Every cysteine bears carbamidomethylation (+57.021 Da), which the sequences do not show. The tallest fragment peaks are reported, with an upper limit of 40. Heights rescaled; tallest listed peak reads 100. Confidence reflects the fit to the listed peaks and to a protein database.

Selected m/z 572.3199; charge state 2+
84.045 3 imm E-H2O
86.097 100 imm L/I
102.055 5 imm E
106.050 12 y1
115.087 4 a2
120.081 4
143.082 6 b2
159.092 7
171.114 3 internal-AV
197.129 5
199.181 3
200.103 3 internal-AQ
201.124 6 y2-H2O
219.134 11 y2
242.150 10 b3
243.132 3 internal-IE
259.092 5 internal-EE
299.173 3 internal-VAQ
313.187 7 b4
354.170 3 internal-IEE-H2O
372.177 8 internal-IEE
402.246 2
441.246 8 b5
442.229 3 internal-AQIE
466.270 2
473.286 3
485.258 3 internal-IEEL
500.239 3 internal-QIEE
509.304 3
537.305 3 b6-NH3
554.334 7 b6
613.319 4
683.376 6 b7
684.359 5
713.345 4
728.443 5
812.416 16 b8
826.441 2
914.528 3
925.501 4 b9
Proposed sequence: AAVAQIEELLS - 99%
PTMs: none
Molecular formula: C50H86N12O18
Precursor mass error: +6.1 ppm
Neutral mass: 1142.625 Da

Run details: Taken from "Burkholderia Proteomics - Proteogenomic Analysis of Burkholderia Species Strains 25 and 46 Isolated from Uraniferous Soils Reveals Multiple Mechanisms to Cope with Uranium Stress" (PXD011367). In terms of species, the sample is from Burkholderia sp. H5.7(2011). Two Burkholderia strains isolated from uranium-contaminated soil were grown in microcosms with or without uranyl nitrate to study how they cope with uranium stress. Cell proteomes from treated and untreated cultures at day 1, the time of maximum uranium depletion, were compared by label-free shotgun proteomics alongside genome sequencing. Recorded for this sample: strain: SRS-46; genome: SAMN08567954; material: cells; treatment: uranyl nitrate; dose: 1000 µM uranium; time: 1 day; medium: 4 M medium with 0.04% yeast extract. Proteins were proteolysed with trypsin. Analysis was carried out on Q Exactive.